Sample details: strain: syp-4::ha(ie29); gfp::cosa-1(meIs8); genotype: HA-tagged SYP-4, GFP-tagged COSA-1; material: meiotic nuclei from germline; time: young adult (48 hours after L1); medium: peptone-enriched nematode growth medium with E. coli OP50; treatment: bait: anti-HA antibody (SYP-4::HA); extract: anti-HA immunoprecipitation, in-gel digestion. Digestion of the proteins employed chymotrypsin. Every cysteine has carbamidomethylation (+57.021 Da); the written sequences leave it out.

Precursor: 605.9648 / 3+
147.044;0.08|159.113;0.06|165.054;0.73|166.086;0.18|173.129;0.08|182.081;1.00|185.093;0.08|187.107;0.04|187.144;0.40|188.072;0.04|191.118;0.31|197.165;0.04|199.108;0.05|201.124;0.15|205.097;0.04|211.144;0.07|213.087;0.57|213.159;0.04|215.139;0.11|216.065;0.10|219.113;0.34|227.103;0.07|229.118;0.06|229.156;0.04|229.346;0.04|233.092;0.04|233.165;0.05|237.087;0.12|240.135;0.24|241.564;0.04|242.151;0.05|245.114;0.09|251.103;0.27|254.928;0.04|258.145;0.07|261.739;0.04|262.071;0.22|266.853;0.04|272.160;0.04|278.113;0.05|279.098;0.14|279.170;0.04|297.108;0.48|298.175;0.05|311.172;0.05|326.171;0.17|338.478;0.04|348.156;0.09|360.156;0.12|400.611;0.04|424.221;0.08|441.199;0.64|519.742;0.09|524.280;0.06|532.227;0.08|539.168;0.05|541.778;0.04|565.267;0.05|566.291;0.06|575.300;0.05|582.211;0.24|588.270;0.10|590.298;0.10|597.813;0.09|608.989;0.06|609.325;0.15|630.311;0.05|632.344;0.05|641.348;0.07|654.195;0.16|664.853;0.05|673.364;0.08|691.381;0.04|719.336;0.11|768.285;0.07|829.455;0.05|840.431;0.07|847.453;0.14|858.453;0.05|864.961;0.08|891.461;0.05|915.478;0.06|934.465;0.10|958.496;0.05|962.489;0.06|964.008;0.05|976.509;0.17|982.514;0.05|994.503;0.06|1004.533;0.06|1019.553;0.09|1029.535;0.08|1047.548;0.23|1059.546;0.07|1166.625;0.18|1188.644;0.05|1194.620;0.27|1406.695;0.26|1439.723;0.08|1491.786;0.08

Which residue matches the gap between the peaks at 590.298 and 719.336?
The residue matching the gap of 129.038 is glutamate (E), residue mass 129.043.

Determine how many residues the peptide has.
A total of 15 residues.

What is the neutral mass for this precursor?
1814.873 Da, from (m/z − 1.00728) × 3.

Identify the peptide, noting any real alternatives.
FAEKNEKSLFPDIDY, 99%

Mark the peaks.
182.081 → y1
191.118 → a2
219.113 → b2
279.098 → y2-H2O
297.108 → y2
326.171 → internal PDI
348.156 → b3
360.156 → internal FPD
424.221 → b7^2+
441.199 → internal PDID
524.280 → b9^2+
590.298 → b5
597.813 → b10^2+
719.336 → b6
934.465 → b8
1019.553 → a9
1029.535 → b9-H2O
1047.548 → b9
1166.625 → a10
1194.620 → b10
1406.695 → b12

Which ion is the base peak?
The peak at m/z 182.081 is assigned to y1, which represents the last residue (Y), charge 1+.

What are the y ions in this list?
y1 and y2.